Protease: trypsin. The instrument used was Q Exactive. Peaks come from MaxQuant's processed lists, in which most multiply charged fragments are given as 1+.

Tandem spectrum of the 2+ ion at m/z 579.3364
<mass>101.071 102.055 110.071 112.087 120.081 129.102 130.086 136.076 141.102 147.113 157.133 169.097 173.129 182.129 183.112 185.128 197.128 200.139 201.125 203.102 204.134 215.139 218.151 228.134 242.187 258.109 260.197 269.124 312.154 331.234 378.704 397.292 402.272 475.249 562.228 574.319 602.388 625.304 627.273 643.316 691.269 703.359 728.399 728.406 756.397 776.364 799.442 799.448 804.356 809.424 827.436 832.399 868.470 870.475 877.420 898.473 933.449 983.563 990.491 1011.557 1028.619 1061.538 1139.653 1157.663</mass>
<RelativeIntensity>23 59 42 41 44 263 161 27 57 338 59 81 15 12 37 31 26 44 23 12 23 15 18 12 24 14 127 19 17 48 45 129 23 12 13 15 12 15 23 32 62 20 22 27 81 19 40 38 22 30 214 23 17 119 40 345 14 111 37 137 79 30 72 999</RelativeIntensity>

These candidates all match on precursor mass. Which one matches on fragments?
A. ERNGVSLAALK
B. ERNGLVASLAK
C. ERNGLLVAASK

A; ERNGVSLAALK.

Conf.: confident
What each peak is:
102.055 → a1
112.087 → Imm-R-NH3
129.102 → y1-H2O
130.086 → y1-NH3
147.113 → y1
242.187 → y2-H2O
260.197 → y2
269.124 → b2-NH3
331.234 → y3
378.704 → b7^2
402.272 → y4
602.388 → y6
625.304 → b6-H2O
643.316 → b6
728.406 → a7
756.397 → b7
799.442 → a8
809.424 → b8-H2O
827.436 → b8
870.475 → a9
898.473 → b9
983.563 → a10
1011.557 → b10
1028.619 → y10
1157.663 → precursor